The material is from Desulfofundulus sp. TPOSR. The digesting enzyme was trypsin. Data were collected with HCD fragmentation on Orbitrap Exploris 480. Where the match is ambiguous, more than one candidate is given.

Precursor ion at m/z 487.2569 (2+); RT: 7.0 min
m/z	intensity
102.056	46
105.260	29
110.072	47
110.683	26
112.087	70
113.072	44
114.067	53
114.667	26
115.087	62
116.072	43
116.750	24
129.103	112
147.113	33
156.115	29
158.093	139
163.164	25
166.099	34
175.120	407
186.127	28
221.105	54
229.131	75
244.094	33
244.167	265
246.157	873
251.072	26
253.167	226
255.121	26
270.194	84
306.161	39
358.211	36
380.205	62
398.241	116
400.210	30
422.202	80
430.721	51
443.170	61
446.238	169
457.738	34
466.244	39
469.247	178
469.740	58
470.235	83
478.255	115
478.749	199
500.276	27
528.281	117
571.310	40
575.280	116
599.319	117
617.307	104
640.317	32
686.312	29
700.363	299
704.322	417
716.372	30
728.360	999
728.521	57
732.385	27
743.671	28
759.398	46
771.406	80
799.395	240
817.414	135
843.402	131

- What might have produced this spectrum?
  1. LREEAEAR: 99%

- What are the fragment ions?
  102.056 (imm E), 112.087 (imm R-NH3), 158.093 (y1-NH3), 175.120 (y1), 229.131 (y2-NH3), 246.157 (y2), 253.167 (b2-NH3), 270.194 (b2), 422.202 (y7-NH3(2+)), 430.721 (y7(2+)), 446.238 (y4), 478.255 (precursor-H2O(2+)), 478.749 (precursor-NH3(2+)), 528.281 (b4), 575.280 (y5), 599.319 (b5), 686.312 (y6-H2O), 700.363 (a6), 704.322 (y6), 728.360 (b6), 771.406 (a7), 799.395 (b7), 843.402 (y7-NH3)